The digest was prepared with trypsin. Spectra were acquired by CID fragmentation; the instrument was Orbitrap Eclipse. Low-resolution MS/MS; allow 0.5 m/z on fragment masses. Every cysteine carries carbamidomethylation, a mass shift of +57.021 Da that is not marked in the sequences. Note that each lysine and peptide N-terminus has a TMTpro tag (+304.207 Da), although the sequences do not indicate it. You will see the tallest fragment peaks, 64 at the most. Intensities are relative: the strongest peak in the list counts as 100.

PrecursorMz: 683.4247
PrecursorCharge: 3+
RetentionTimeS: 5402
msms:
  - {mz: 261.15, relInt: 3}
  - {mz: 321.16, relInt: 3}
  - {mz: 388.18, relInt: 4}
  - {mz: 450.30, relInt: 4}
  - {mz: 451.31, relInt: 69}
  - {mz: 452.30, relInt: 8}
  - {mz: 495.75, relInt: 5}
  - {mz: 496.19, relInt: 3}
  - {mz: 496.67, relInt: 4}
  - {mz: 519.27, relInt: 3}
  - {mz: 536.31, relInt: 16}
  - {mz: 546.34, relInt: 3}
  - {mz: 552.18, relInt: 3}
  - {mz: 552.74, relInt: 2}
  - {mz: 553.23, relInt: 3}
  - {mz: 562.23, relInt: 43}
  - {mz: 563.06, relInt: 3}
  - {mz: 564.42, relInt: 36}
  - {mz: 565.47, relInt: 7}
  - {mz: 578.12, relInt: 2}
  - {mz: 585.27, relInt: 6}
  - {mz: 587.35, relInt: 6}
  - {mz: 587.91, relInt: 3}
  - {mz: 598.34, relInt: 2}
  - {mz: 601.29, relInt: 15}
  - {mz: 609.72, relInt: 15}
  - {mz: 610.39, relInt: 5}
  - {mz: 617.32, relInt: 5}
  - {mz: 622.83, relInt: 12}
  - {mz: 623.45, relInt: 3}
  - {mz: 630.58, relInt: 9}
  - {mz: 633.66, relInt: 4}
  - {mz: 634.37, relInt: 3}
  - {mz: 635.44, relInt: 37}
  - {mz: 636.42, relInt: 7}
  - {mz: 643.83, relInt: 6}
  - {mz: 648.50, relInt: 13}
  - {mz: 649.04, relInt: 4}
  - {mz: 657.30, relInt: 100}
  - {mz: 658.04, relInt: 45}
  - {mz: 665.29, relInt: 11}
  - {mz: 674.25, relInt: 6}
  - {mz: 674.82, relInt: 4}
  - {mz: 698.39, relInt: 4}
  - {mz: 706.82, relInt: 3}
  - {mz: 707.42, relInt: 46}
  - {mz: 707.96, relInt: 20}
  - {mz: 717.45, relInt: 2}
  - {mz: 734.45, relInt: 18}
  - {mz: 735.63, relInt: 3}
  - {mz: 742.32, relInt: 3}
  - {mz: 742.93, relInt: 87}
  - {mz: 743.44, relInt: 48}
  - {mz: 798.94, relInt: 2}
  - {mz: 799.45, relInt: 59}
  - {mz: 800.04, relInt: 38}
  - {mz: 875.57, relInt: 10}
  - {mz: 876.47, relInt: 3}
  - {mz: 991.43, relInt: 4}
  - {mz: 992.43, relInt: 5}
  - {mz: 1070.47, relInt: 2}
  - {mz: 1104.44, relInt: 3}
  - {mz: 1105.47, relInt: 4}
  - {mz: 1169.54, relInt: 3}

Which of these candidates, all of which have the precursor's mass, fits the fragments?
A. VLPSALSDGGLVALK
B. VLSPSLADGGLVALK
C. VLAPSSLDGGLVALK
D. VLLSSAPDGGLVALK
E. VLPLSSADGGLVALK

Option: D; peptide: VLLSSAPDGGLVALK.

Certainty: 0.99
Peak identities: y1 +K at 451.31; y2 +L at 564.42; y3 +A at 635.44; y4 +V at 734.45; y9^2 at 587.35; y10^2 +A at 622.83; b3 +VLL at 630.58; b6 +SSA at 875.57; b10^2 at 601.29; b11^2 +L at 658.04; b12^2 +V at 707.42; b13^2 +A at 742.93; b14^2 +L at 799.45; y1 isotope at 452.30; y2 isotope at 565.47; y3 isotope at 636.42; y4 isotope at 735.63; b6 isotope at 876.47